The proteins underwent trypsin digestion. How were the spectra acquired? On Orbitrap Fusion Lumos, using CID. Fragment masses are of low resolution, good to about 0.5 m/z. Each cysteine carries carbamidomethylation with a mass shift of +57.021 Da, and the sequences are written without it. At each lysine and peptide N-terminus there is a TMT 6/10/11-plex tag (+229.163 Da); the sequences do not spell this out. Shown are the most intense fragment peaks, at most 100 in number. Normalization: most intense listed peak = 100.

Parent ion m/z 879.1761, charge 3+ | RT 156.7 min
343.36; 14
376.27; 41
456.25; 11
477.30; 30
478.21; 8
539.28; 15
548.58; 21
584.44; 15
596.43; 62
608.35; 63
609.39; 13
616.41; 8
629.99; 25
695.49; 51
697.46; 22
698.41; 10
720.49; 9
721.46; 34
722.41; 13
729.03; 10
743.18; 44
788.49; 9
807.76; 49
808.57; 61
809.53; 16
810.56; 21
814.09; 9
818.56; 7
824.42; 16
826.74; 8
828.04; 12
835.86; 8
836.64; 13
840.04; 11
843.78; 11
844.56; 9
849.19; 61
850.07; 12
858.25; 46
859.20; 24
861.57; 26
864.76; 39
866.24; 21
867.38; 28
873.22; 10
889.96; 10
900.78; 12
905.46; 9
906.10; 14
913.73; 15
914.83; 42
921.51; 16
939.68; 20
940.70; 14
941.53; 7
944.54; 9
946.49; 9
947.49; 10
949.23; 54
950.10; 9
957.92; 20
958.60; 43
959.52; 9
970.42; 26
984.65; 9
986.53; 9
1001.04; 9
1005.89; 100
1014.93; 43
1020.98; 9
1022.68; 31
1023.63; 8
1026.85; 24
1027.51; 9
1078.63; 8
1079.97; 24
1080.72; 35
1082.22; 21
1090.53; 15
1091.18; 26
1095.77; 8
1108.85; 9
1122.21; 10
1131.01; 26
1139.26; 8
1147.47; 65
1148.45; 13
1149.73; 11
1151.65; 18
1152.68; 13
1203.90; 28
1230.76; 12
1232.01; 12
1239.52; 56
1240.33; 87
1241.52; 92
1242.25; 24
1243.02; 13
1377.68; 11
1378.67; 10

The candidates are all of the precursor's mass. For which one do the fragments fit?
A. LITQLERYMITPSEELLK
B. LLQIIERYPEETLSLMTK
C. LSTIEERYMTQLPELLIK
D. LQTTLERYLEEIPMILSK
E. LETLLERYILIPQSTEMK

Answer: B
How many b and y ions match? 11 for A, 32 for B, 7 for C, 4 for D and 9 for E.

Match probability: 99%
Peaks accounted for:
- y1, 376.27
- b2, 456.25
- y2, 477.30
- y2+i, 478.21
- b7^2, 548.58
- b3, 584.44
- y3, 608.35
- y3+i, 609.39
- b8^2, 629.99
- b4, 697.46
- b4+i, 698.41
- y4, 721.46
- y4+i, 722.41
- b10^2, 743.18
- b11^2, 807.76
- y5, 808.57
- y5+i, 809.53
- b5, 810.56
- y12^2, 849.19
- b12^2, 858.25
- precursor-H2O^3, 873.22
- y13^2, 913.73
- b13^2, 914.83
- y6, 921.51
- b6, 939.68
- b6+i, 940.70
- b14-H2O^2, 949.23
- b15^2, 1014.93
- y7, 1022.68
- y7+i, 1023.63
- y15^2, 1026.85
- y16^2, 1090.53
- b7, 1095.77
- y17^2, 1147.47
- y8, 1151.65
- y8+i, 1152.68
- a8, 1230.76
- y10, 1377.68
- y10+i, 1378.67